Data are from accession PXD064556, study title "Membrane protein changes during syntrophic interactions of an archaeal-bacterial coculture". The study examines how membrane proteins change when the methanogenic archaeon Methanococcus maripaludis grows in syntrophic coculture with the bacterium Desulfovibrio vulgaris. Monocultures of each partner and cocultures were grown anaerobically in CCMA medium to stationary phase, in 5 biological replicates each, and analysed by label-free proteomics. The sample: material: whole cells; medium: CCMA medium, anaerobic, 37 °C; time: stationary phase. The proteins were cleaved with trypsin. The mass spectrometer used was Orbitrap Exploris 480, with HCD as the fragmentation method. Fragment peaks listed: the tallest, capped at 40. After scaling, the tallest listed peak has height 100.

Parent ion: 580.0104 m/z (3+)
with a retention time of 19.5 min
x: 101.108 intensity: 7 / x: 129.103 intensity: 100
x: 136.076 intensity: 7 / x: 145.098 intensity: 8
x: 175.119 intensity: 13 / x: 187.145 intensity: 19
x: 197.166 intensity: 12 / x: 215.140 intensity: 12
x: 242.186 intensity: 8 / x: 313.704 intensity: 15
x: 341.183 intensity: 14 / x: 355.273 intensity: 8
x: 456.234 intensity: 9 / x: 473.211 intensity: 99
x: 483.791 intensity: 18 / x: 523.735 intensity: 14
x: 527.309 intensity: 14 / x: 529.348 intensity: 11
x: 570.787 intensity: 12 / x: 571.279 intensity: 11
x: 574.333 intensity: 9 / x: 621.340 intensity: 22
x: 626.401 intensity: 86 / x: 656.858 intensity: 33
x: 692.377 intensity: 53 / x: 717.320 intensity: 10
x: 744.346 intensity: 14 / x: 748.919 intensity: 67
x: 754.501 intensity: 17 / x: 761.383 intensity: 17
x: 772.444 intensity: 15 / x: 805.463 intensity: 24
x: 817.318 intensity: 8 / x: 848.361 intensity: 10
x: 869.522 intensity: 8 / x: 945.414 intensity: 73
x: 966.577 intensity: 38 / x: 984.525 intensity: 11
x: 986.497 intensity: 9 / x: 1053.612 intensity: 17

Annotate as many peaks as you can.
175.119 [y1], 529.348 [y5], 626.401 [y6], 313.704 [y6++], 754.501 [y7], 869.522 [y8], 966.577 [y9], 483.791 [y9++], 1053.612 [y10], 527.309 [y10++], 621.340 [y12++], 656.858 [y13++], 692.377 [y14++], 748.919 [y15++], 805.463 [y16++], 242.186 [b2], 355.273 [b3], 772.444 [b8], 984.525 [b10], 101.108 [a1], 574.333 [parent-NH3+++], 341.183 [internal PDK]

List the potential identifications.
KLIAAGMSPDKPAALVR - very high